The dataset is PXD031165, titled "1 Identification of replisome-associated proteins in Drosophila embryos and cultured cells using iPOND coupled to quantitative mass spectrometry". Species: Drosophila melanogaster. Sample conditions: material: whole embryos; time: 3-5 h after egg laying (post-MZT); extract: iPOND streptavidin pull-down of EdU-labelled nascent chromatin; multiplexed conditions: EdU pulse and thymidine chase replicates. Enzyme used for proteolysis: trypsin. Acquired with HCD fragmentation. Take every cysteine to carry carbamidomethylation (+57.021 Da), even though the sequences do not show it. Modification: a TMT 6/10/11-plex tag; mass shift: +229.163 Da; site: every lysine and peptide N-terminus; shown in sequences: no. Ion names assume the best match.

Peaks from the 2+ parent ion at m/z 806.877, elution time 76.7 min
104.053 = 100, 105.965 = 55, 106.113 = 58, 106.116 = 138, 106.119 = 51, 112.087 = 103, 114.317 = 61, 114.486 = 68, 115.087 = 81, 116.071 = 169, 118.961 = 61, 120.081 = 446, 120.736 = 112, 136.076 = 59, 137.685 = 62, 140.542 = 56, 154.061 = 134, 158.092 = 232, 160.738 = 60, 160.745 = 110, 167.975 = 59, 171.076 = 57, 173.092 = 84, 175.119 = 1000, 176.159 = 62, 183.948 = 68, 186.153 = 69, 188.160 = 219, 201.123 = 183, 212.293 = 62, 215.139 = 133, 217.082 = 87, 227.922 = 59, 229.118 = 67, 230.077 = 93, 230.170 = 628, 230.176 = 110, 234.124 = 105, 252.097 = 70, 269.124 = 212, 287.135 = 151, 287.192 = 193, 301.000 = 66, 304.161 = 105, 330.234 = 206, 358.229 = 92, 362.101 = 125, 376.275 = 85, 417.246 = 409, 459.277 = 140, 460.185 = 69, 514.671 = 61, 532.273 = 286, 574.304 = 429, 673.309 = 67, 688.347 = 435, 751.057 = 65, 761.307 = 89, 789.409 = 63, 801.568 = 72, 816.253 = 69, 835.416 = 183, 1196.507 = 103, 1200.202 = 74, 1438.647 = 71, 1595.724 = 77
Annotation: y1 (175.12) | y2 (304.16) | y3 (417.25) | y4 (532.27) | b1 (287.19) | b2 (358.23) | b3 (459.28) | b4 (574.30) | b5 (688.35) | b6 (835.42) | b9 (1196.51) | b11 (1438.65) | y1-NH3 (158.09) | y2-NH3 (287.14) | y6-NH3 (761.31) | a2 (330.23) | internal AT (173.09) | internal DI-CO (201.12) | internal TD (217.08) | internal DI (229.12) | internal DN (230.08) | internal MDD (362.10) | immonium M (104.05) | immonium R-NH3 (112.09) | immonium F (120.08) | cleaved tag (230.17)
Peptide: GATDNFMDDIER 99%
Share of listed intensity explained: 64%
Precursor neutral mass: 1611.739 Da